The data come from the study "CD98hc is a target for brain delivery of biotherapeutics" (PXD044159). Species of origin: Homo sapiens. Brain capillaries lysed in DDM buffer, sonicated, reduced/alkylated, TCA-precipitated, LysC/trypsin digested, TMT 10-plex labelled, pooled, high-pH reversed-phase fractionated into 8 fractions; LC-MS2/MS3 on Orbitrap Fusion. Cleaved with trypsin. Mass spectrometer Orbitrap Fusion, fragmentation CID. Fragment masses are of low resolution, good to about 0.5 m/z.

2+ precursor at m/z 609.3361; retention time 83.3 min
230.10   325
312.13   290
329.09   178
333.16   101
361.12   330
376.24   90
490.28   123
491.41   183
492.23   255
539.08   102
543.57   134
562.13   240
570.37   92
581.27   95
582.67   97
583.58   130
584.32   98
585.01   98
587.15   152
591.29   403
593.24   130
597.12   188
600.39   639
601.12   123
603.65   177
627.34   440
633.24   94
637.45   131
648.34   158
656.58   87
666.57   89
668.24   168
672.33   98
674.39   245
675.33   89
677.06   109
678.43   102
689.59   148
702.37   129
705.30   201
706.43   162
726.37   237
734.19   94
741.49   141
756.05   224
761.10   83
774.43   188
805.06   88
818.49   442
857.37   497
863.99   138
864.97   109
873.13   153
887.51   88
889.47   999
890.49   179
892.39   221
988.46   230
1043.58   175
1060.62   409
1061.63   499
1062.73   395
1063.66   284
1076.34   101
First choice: (tmt)-MMVGGLAPGR
Probability: 99%
Other possibilities: none in contention
PTMs: a TMT 6/10/11-plex tag on the N-terminus | Chemical formula: C49[13C]4H93N14[15N]O13S2 | Monoisotopic mass: 1216.6623 Da | Matched intensity: 43% | Protein: Glial fibrillary acidic protein (GFAP, P14136) | Taxon: Homo sapiens | Order not shown by the fragments: P8-G9
Annotation:
* 329.09 = y3
* 570.37 = y6
* 627.34 = y7
* 726.37 = y8
* 857.37 = y9
* 361.12 = b1
* 492.23 = b2
* 591.29 = b3
* 648.34 = b4
* 705.30 = b5
* 818.49 = b6
* 889.47 = b7
* 1043.58 = b9
* 312.13 = y3-NH3
* 333.16 = a1
* 600.39 = precursor-H2O++
* 890.49 = b7 M+1